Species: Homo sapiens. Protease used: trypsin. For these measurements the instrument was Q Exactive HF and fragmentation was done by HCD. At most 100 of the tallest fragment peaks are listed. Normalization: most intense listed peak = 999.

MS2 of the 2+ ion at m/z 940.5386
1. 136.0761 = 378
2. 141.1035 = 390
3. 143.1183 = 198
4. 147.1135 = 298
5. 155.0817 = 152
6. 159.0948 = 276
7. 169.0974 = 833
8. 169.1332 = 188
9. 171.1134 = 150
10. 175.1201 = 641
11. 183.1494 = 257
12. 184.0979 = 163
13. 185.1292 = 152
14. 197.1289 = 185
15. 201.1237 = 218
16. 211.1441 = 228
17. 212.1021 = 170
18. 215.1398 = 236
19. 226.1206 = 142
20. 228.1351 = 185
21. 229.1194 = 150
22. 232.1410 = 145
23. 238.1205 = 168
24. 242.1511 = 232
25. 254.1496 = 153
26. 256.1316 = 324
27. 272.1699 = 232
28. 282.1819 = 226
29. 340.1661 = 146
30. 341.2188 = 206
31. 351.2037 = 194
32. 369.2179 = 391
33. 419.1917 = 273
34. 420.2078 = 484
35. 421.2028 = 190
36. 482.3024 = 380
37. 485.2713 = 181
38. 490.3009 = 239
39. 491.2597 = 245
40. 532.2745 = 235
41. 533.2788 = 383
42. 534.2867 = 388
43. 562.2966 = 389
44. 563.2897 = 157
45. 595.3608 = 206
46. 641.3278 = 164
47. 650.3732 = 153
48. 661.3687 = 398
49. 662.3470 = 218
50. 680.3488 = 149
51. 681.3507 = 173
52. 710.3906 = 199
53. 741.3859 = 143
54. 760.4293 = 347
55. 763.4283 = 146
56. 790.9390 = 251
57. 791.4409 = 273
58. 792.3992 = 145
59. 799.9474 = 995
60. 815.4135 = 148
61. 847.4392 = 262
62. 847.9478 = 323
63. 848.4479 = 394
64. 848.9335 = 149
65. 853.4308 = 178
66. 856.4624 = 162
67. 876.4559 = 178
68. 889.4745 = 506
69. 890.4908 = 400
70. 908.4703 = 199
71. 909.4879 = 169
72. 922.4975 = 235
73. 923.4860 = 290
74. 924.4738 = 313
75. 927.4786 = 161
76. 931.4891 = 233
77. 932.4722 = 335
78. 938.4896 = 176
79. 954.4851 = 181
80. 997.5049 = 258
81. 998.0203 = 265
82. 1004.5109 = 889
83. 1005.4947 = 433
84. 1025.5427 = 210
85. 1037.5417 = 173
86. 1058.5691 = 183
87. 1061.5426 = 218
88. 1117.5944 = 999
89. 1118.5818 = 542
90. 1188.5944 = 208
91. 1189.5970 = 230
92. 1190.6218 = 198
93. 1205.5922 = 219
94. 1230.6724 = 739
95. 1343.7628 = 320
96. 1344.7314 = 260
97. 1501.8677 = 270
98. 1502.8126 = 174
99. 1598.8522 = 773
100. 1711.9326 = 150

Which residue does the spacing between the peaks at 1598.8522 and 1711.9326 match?
They sit 113.0804 apart, and that matches leucine or isoleucine (L/I) (residue mass 113.0841).

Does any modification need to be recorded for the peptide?
The answer is no.

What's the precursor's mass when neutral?
1879.063 Da, calculated as (m/z − 1.00728) × 2.

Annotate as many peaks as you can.
1117.5944 y11 | 799.9474 y16 2+ | 1004.5109 y10 | 169.0974 b2 | 1598.8522 y16 | 1230.6724 y12 | 175.1201 y1 | 889.4745 y9 | 661.3687 y7 | 369.2179 int(LPGT) | 141.1035 a2 | 562.2966 y6 | 482.3024 int(PGTLL) | 760.4293 y8 | 256.1316 int(PGT) | 1343.7628 y13 | 791.4409 y16-NH3 2+ | 790.9390 y16-H2O 2+ | 491.2597 y5 | 242.1511 int(VAA) | 282.1819 b3 | 341.2188 int(VVAA) | 238.1205 int(PGT-H2O) | 1711.9326 y17

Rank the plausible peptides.
APLPGTLLLDEVVAAGSTR - very strong

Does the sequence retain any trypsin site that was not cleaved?
Zero.

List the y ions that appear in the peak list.
y1, y5, y6, y7, y8, y9, y10, y11, y12, y13, y16 and y17.

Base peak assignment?
That peak, m/z 1117.5944, is y11: the last 11 residues (LDEVVAAGSTR), charge 1+.